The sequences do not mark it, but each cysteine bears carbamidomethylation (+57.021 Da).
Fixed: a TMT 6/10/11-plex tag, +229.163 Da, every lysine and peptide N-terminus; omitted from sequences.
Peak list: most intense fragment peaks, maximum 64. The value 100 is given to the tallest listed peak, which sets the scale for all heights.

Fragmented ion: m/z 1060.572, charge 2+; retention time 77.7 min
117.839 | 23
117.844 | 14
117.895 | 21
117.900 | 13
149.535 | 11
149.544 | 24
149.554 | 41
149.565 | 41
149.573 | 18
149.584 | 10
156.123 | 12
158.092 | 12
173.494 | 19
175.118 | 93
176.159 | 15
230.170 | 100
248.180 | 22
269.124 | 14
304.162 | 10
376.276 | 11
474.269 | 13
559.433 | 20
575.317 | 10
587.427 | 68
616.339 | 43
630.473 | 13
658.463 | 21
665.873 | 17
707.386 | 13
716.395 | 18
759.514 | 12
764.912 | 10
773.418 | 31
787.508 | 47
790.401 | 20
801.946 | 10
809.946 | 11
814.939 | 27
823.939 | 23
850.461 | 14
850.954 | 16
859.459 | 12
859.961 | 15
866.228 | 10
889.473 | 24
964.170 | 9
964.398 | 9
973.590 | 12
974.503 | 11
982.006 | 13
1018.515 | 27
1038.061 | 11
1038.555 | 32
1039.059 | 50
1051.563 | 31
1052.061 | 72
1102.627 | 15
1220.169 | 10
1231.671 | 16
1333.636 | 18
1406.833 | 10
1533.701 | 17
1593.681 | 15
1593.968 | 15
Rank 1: KAEWEEVTNTAVER 0.99
Modified residues: only the fixed ones; Theoretical neutral mass: 2119.1315 Da; Explained intensity: 61%; Bonds covered: 13 of 13; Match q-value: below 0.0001; Precursor neutral mass: 2119.129 Da
Assigned peaks: y1-NH3 at 158.09, y1 at 175.12, tag ion at 230.17, y2 at 304.16, y4 at 474.27, a1 at 559.43, y5 at 575.32, b1 at 587.43, a2 at 630.47, b2 at 658.46, b7++ at 665.87, b8-H2O++ at 707.39, b8++ at 716.40, a3 at 759.51, b9-NH3++ at 764.91, b9++ at 773.42, b3 at 787.51, y7 at 790.40, b10-H2O++ at 814.94, b10++ at 823.94, b11-H2O++ at 850.46, b11-NH3++ at 850.95, b11++ at 859.46, b11++ M+1 at 859.96, y8 at 889.47, b4 at 973.59, y9 at 1018.52, parent-H2O++ at 1051.56, parent-NH3++ at 1052.06, b5 at 1102.63, b6 at 1231.67, y11 at 1333.64, y13 at 1533.70

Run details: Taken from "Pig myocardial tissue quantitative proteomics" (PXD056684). Species sampled: Sus scrofa domesticus. Conditions of this sample: strain: Large White; material: myocardial tissue. Protein digestion was performed with trypsin. Spectra were recorded on Orbitrap Fusion using HCD fragmentation.